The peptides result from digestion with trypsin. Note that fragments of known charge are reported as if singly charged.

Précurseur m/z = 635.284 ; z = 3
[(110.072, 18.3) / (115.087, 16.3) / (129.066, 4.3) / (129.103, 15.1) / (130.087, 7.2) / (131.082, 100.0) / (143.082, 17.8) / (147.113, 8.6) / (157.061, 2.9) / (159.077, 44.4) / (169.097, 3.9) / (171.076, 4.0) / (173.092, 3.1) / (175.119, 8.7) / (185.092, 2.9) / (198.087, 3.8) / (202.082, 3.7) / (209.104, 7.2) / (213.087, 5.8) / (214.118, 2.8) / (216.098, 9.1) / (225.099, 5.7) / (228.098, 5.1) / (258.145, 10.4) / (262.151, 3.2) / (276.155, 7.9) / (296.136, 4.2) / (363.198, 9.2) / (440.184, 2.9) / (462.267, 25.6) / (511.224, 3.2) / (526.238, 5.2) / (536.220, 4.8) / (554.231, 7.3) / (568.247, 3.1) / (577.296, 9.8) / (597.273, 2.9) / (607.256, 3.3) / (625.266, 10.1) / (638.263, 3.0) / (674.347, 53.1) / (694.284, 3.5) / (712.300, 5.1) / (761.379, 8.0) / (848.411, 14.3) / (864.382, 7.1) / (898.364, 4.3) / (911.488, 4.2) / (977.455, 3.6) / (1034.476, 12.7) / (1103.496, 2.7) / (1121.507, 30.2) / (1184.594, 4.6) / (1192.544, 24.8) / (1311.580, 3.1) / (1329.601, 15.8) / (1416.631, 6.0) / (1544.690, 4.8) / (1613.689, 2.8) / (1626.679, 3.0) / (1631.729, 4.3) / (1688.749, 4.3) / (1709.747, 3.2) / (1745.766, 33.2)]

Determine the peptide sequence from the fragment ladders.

Precursor m/z 635.284 at 3+ works out to 1902.830 Da neutral mass.

y ions, from the C-terminus, starting at water plus a proton (19.018):
y1 175.119: +156.101 = R
y2 262.151: +87.032 = S
y3 363.198: +101.047 = T
y4 462.267: +99.069 = V
y5 577.296: +115.029 = D
y6 674.347: +97.051 = P
y7 761.379: +87.032 = S
y8 848.411: +87.032 = S
y9 977.455: +129.044 = E
y10 1034.476: +57.021 = G
y11 1121.507: +87.031 = S
y12 1192.544: +71.037 = A
y13 1329.601: +137.057 = H
y14 1416.631: +87.030 = S
y? 1544.690: +128.059 = tentatively Q, or A + G, order unknown
y? 1631.729: +87.039 = S
y? 1688.749: +57.020 = G
y? 1745.766: +57.017 = G
Remaining mass between the last y ion and MH+: 158.07 = tentatively A + S, or G + T, order unknown

b series from the N-terminal end, starting value H+ (1.007):
b2 159.077: +158.070 = tentatively A + S, or G + T, order unknown
b3 216.098: +57.021 = G
b? 712.300: +496.202 = residues not identified by this step

Combined: {158.070}GGS{128.059}SHASGESSPDVTSR. These steps give only the mass of each gap.

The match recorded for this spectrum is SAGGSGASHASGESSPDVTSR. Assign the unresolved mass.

Gap 158.070 -> SA (158.069)
Gap 128.059 -> GA (128.059)
The peptide's calculated mass is 1902.830 Da.

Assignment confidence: 0.99
Ion assignments: Imm-H at 110.072, int. AG at 129.066, a2 at 131.082, b2 at 159.077, y1 at 175.119, int. SP at 185.092, b3-H2O at 198.087, int. GGS at 202.082, int. HA at 209.104, int. PD at 213.087, b3 at 216.098, int. SH at 225.099, y2 at 262.151, int. ASH at 296.136, y3 at 363.198, y4 at 462.267, y5 at 577.296, y6 at 674.347, b9-H2O at 694.284, b9 at 712.300, y7 at 761.379, y8 at 848.411, y19-H2O++ at 864.382, y9 at 977.455, y10 at 1034.476, y11-H2O at 1103.496, y11 at 1121.507, y12 at 1192.544, y13 at 1329.601, y14 at 1416.631, y16 at 1544.690, y17 at 1631.729, y18 at 1688.749, y19 at 1745.766